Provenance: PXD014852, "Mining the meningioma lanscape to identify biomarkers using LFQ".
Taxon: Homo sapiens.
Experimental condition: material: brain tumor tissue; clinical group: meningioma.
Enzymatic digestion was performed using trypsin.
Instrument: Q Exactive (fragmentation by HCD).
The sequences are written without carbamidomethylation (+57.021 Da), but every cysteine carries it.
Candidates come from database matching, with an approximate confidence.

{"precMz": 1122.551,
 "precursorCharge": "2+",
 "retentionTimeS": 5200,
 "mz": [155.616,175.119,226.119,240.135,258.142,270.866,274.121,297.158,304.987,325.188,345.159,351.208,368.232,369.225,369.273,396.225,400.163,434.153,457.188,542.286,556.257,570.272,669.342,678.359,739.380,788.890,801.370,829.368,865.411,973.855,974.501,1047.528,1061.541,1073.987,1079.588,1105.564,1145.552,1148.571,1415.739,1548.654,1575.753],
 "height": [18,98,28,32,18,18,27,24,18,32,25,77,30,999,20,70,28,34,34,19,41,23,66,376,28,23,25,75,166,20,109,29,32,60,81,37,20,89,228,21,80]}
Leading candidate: VGPAACLCPGLSSPAQPPDPPR
Certainty: 0.99
Share of listed intensity explained: 77%; Bonds covered: 11 of 21; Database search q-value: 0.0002; Precursor neutral mass: 2243.087 Da
Identified fragments: y1 (175.119); internal-QP (226.119); internal-PAA (240.135); internal-CL (274.121); internal-PAQ (297.158); b4 (325.188); internal-ACL (345.159); a5 (368.232); y3 (369.225); b5 (396.225); internal-PAAC (400.163); internal-CLC (434.153); b6 (556.257); b7 (669.342); y6 (678.359); b8 (829.368); y9 (974.501); y10 (1061.541); y11 (1148.571); y14 (1415.739); y15 (1575.753)